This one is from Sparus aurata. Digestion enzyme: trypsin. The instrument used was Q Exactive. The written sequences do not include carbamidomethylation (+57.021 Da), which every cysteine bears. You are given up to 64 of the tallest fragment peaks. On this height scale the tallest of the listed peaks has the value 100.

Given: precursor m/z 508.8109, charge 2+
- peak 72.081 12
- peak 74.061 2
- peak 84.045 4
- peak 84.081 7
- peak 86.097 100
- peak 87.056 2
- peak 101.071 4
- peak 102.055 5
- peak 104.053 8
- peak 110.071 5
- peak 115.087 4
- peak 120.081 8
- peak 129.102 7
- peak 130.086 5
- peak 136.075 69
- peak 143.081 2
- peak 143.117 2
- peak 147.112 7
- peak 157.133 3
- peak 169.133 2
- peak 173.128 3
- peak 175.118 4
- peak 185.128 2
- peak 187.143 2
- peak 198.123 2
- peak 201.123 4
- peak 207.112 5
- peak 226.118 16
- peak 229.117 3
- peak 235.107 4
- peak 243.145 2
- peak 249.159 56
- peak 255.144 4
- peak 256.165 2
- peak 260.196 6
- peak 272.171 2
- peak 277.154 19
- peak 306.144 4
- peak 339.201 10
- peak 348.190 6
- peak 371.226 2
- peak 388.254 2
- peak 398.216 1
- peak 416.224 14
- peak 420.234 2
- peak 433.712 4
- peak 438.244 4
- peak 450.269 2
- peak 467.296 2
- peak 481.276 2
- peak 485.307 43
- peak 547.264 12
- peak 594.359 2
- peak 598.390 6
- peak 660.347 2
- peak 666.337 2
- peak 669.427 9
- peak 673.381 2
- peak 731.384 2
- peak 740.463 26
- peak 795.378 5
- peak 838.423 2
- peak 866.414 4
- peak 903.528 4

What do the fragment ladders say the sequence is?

The precursor at m/z 508.8109, charge 2+, has a neutral mass of 1015.607 Da.

Beginning at water plus a proton (19.018), read the y ions from the C-terminus:
y1 147.112: +128.094 = K
y2 260.196: +113.084 = L/I
y3 388.254: +128.058 = Q
y4 485.307: +97.053 = P
y5 598.390: +113.083 = L/I
y6 669.427: +71.037 = A
y7 740.463: +71.036 = A
y8 903.528: +163.065 = Y
MH+ exceeds the last y ion by 113.09, corresponding to L/I

b series, reading in from the N-terminus, initial value a proton (1.007):
b2 277.154: +276.147 = perhaps L/I + Y (order unknown)
b3 348.190: +71.036 = A

The peptide in the match is LYAALPQLK, at 1015.607 Da by calculation. Note that the steps do not separate L from I.

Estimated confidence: firm
Peak labels:
| m/z | ion |
|---|---|
| 147.112 | y1 |
| 260.196 | y2 |
| 388.254 | y3 |
| 485.307 | y4 |
| 598.390 | y5 |
| 669.427 | y6 |
| 740.463 | y7 |
| 903.528 | y8 |
| 277.154 | b2 |
| 348.190 | b3 |
| 129.102 | y1-H2O |
| 130.086 | y1-NH3 |
| 371.226 | y3-NH3 |
| 467.296 | y4-H2O |
| 249.159 | a2 |
| 115.087 | int. AA-CO |
| 143.081 | int. AA |
| 157.133 | int. AL-CO |
| 185.128 | int. AL |
| 198.123 | int. PQ-CO |
| 207.112 | int. YA-CO |
| 226.118 | int. PQ |
| 235.107 | int. YA |
| 256.165 | int. AAL |
| 306.144 | int. YAA |
| 339.201 | int. LPQ |
| 84.045 | imm. Q-NH3 |
| 84.081 | imm. K-NH3 |
| 86.097 | imm. L/I |
| 101.071 | imm. Q |
| 136.075 | imm. Y |